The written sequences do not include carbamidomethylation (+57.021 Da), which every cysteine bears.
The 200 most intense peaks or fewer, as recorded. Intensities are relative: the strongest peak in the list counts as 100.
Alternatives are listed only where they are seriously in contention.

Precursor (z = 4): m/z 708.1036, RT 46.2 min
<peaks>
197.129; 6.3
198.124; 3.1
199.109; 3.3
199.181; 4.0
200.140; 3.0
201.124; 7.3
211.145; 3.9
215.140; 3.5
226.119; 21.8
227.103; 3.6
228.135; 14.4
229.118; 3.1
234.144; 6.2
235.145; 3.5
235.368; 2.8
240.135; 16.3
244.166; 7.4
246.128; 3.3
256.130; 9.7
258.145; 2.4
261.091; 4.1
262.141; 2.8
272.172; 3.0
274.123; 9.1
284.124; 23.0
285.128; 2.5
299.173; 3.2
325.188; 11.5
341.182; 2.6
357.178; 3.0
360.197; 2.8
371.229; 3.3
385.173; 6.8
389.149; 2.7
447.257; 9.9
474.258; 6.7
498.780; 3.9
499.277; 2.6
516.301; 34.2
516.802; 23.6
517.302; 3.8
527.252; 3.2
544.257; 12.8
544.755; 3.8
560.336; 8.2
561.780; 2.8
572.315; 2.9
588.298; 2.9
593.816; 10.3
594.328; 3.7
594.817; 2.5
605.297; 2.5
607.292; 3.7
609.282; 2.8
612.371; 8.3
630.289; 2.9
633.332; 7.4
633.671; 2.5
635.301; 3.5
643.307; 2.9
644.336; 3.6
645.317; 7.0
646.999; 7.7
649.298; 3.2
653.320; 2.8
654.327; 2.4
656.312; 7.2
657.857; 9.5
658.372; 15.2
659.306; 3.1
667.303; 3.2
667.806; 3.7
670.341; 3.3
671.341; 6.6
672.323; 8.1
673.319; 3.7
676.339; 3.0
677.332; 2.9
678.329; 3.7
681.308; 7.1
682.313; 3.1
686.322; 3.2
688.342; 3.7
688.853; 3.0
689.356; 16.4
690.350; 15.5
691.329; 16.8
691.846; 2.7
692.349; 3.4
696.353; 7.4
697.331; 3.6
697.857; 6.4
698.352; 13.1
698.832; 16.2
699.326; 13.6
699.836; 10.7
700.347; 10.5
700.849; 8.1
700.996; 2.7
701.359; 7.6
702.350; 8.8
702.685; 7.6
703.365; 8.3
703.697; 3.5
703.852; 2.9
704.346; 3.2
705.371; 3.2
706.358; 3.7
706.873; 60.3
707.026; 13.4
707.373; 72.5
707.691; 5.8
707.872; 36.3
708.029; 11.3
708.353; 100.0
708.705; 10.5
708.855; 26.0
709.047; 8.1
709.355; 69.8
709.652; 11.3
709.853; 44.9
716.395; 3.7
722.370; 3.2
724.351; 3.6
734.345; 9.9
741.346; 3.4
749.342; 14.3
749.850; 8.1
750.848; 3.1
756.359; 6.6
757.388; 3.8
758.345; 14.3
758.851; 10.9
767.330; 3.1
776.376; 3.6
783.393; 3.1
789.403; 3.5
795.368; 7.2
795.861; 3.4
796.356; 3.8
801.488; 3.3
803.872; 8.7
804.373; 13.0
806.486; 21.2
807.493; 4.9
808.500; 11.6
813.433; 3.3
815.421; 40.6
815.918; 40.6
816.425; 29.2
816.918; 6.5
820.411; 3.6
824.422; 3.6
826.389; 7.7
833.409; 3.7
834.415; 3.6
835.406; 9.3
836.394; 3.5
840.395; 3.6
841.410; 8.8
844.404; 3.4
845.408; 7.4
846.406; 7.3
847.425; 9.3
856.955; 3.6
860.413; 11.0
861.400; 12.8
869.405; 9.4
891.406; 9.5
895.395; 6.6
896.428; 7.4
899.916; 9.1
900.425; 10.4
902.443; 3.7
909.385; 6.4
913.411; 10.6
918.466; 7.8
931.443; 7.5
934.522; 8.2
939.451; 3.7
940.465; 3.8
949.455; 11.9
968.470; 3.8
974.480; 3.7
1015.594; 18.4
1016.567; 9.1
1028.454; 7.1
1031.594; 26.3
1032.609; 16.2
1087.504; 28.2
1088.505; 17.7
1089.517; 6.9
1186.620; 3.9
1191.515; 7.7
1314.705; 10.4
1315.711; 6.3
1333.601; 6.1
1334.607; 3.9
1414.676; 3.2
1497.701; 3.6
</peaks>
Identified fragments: 262.141 -> y2 +DK | 447.257 -> y4 +GK | 560.336 -> y5 +L | 806.486 -> y7 +VF | 934.522 -> y8 +Q | 1031.594 -> y9 +P | 516.301 -> y9++ | 1314.705 -> y12 +PGE | 657.857 -> y12++ | 820.411 -> y22+++ | 258.145 -> b2 +EK | 371.229 -> b3 +I | 758.345 -> b13++ | 899.916 -> b16++ +PGE | 572.315 -> y10-NH3++ | 240.135 -> b2-H2O | 949.455 -> b8-H2O | 649.298 -> b11-H2O++ | 698.832 -> b12-H2O++ | 1497.701 -> b13-H2O | 749.342 -> b13-H2O++ | 826.389 -> b15-H2O++ | 891.406 -> b16-NH3++ | 703.852 -> precursor-NH3++++ | 256.130 -> int TPG | 284.124 -> int PGE | 325.188 -> int PQV | 385.173 -> int TPGE | 285.128 -> int PGE isotope | 516.802 -> y9++ isotope | 517.302 -> y9++ 2nd isotope | 749.850 -> b13-H2O++ isotope | 758.851 -> b13++ isotope | 807.493 -> y7 isotope | 900.425 -> b16++ isotope | 1315.711 -> y12 isotope
Best hit: EKIEGCHICTSVTPGEPQVFLGKDK
Reliability: strong, 90%
Modified residues: only the fixed ones; Monoisotopic mass: 2828.3837 Da; Precursor mass error: +0.6 ppm; Bonds covered: 9 of 24; Residues the ladder does not order: E1-K2, E4-T13, P14-E16, V19-F20, G22-K23, D24-K25

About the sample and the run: The study covers Homo sapiens and Mus musculus. Sample conditions: strain: hiPSC-derived induced neurons; material: induced neurons; time: 3 weeks; extract: postsynaptic density fraction. Protease for the digest: trypsin. Instrument = Q Exactive; fragmentation = HCD.